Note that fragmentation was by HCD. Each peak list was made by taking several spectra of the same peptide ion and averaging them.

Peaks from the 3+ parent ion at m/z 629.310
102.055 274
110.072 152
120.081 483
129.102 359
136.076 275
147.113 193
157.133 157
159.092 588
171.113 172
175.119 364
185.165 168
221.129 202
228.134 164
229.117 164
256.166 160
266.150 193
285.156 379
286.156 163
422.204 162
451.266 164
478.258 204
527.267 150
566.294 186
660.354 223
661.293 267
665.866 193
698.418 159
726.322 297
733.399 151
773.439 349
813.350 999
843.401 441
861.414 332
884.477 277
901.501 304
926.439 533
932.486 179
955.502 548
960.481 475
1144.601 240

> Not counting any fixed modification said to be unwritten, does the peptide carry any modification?
Yes. What should be reported: oxidation on M3 and carbamidomethylation on C11.

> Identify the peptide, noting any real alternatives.
RIM[+15.9949]DELSVISC[+57.0215]DLYR, probability 0.99

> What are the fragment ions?
y1: 175.119
y3: 451.266
y4: 566.294
y5: 726.322
y6: 813.350
y7: 926.439
b5: 661.293
b7: 861.414
b8: 960.481
b7-H2O: 843.401
b7-H2O 2+: 422.204
a8: 932.486
immonium E: 102.055
immonium Y: 136.076

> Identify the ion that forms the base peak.
Peak m/z 813.350 -> y6: the last 6 residues (SCDLYR), charge 1+.

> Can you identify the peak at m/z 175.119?
Assignment for m/z 175.119: y1, i.e. the last residue (R), charge 1+.

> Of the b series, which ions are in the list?
b5, b7 and b8.

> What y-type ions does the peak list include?
y1, y3, y4, y5, y6 and y7.